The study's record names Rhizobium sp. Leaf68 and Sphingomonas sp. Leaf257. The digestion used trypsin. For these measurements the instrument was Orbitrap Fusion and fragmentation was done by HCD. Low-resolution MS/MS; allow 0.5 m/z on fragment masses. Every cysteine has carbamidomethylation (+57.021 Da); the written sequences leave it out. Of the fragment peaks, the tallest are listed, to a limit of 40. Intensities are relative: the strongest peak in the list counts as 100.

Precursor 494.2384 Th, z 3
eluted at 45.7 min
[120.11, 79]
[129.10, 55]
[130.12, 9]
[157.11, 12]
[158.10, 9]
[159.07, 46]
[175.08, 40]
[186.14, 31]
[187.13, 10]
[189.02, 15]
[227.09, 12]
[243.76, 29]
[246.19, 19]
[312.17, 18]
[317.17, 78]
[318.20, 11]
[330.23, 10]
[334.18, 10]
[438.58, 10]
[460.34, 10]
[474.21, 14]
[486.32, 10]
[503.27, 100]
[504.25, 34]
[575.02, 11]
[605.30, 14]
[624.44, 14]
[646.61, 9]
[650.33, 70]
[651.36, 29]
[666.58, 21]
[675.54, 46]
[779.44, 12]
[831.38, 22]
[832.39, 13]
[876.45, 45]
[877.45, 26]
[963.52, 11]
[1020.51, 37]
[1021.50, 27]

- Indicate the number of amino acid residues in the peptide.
  14 residues.

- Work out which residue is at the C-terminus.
  Arginine, i.e. R.

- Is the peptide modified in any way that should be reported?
  No, none to report.

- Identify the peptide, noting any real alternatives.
  MGSGKGSPEFWAAR, probability 99%

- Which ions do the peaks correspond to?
  120.11	imm. F
157.11	y1-H2O
159.07	imm. W
175.08	y1
189.02	b2
246.19	y2
317.17	y3
438.58	y7++
486.32	y4-NH3
503.27	y4
504.25	y4 isotope
575.02	y10++
605.30	b7
650.33	y5
651.36	y5 isotope
666.58	y13-H2O++
675.54	y13++
779.44	y6
831.38	b9
832.39	b9 isotope
876.45	y7
877.45	y7 isotope
963.52	y8
1020.51	y9
1021.50	y9 isotope

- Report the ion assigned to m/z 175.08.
  The ion observed at m/z 175.08 is y1. It represents the last residue (R), charge 1+.

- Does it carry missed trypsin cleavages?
  Missed cleavages: 1; C-terminal to K5.